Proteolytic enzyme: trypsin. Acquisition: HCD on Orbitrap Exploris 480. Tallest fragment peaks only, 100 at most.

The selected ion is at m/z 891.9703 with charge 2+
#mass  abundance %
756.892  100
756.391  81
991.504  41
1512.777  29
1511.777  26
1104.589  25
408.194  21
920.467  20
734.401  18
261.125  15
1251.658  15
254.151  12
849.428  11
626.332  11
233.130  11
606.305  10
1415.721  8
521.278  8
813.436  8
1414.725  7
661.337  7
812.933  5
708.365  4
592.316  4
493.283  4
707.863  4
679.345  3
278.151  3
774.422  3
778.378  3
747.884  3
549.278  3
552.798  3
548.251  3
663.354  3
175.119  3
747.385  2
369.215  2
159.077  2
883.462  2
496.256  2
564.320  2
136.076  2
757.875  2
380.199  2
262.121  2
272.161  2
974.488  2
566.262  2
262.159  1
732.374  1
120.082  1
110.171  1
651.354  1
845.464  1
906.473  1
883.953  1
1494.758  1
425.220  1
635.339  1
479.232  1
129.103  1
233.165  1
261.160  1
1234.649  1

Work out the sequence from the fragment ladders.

Precursor m/z = 891.9703, charge = 2+, neutral mass = 1781.926 Da.

y ladder from the C-terminus, baseline water + proton = 19.018:
y1 175.119: +156.101 = R
y? 549.278: +374.159 = an unassigned stretch
y? 606.305: +57.027 = G
y? 734.401: +128.096 = K
y? 849.428: +115.027 = D
y? 920.467: +71.039 = A
y? 991.504: +71.037 = A
y? 1104.589: +113.085 = L/I
y? 1251.658: +147.069 = F
y? 1414.725: +163.067 = Y
y? 1511.777: +97.052 = P
The whole peptide (MH+) lies 271.16 above the last y ion, matching an unassigned stretch

b series, N-terminal end first, starting from the mass of a proton (1.007):
b2 159.077: +158.070 = a gap that may be A + S, or G + T (this step gives no order)
b3 272.161: +113.084 = L/I
b4 369.215: +97.054 = P
b6 679.345: +310.130 = a gap that may be F + Y (this step gives no order)
b? 1234.649: +555.304 = an unassigned stretch

What the steps support is <gap 158.070>LPYFLAADKG<gap 374.159>R; they leave the rest open. L stands for leucine or isoleucine, which have the same mass.

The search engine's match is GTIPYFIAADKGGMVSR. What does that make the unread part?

GT accounts for the 158.070 gap (calc. 158.069).
GMVS accounts for the 374.159 gap (calc. 374.162).
Calculated mass 1781.913 Da; observed 1781.926 Da.

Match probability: 99%
Fragment matches:
imm F: 120.082
imm Y: 136.076
b2: 159.077
y1: 175.119
int PY-CO: 233.130
int FI-CO: 233.165
b3-H2O: 254.151
int PY: 261.125
int FI: 261.160
b3: 272.161
b4: 369.215
int PYF: 408.194
y8(2+): 425.220
y10(2+): 496.256
int IPYF: 521.278
y5: 549.278
y11(2+): 552.798
int PYFIA: 592.316
y6: 606.305
y12(2+): 626.332
a6: 651.354
b6-H2O: 661.337
int PYFIAA: 663.354
b6: 679.345
y13(2+): 707.863
y13(2+) M+1: 708.365
y7: 734.401
y14-H2O(2+): 747.385
y14-NH3(2+): 747.884
y14(2+): 756.391
y14(2+) M+1: 756.892
b7-H2O: 774.422
y15(2+): 812.933
y15(2+) M+1: 813.436
b8-H2O: 845.464
y8: 849.428
precursor-NH3(2+): 883.462
y9: 920.467
y10: 991.504
y11: 1104.589
b12: 1234.649
y12: 1251.658
y13: 1414.725
y13 M+1: 1415.721
y14-NH3: 1494.758
y14: 1511.777
y14 M+1: 1512.777